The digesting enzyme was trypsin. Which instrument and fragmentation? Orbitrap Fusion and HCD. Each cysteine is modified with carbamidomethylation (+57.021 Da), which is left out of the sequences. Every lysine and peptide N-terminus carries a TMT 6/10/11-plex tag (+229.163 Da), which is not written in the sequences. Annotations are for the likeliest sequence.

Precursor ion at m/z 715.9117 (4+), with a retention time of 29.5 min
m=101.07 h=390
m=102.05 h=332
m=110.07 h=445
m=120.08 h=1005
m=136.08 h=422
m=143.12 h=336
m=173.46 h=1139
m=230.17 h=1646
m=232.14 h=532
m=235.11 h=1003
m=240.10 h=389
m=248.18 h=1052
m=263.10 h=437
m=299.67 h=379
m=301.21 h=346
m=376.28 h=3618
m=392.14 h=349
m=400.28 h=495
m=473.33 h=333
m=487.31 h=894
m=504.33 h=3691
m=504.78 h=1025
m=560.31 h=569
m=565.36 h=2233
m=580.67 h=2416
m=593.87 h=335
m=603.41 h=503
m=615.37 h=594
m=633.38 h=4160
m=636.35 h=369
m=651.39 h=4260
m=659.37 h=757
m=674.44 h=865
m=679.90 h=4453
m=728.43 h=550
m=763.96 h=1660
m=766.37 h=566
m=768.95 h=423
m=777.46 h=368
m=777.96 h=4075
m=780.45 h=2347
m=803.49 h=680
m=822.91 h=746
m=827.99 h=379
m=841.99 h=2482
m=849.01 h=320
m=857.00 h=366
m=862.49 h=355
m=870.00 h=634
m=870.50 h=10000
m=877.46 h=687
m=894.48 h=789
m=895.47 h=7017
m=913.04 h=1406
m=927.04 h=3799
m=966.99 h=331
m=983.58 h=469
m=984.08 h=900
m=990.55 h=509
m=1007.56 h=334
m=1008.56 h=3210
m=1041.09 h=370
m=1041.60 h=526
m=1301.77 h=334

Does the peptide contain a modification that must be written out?
Yes, the peptide has deamidation on N16.

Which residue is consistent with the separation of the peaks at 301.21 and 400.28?
Spacing 99.07 -> valine (V), residue mass 99.07.

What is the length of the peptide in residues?
Residues: 20.

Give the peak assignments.
376.28 y1, 504.33 y2, 633.38 y3, 780.45 y4, 895.47 y5, 1008.56 y6, 504.78 y6(2+), 301.21 b1, 400.28 b2, 560.31 b3, 659.37 b4, 565.36 b6(2+), 593.87 b7(2+), 1301.77 b8, 651.39 b8(2+), 679.90 b9(2+), 728.43 b10(2+), 777.96 b11(2+), 841.99 b12(2+), 870.50 b13(2+), 927.04 b14(2+), 983.58 b15(2+), 1041.09 b16(2+), 487.31 y2-17, 615.37 y3-18, 877.46 y5-18, 990.55 y6-18, 768.95 b11-18(2+), 235.11 int N[Deamidated]F-28, 263.10 int N[Deamidated]F, 392.14 int N[Deamidated]FE, 101.07 immonium Q, 102.05 immonium E, 120.08 immonium F, 230.17 tag ion, 984.08 b15(2+) iso1, 1041.60 b16(2+) iso1

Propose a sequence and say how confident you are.
AVCVLKGDGPVQGIIN[Deamidated]FEQK
How sure: firm, 98%

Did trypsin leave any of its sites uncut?
Count: 1. Location: after K6.

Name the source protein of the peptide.
Superoxide dismutase [Cu-Zn] (SOD1, P00441), residues 5 to 24.

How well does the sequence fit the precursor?
Computed m/z 715.9107, giving +1.4 ppm error.

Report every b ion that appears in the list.
b1, b2, b3, b4, b6, b7, b8, b9, b10, b11, b12, b13, b14, b15 and b16.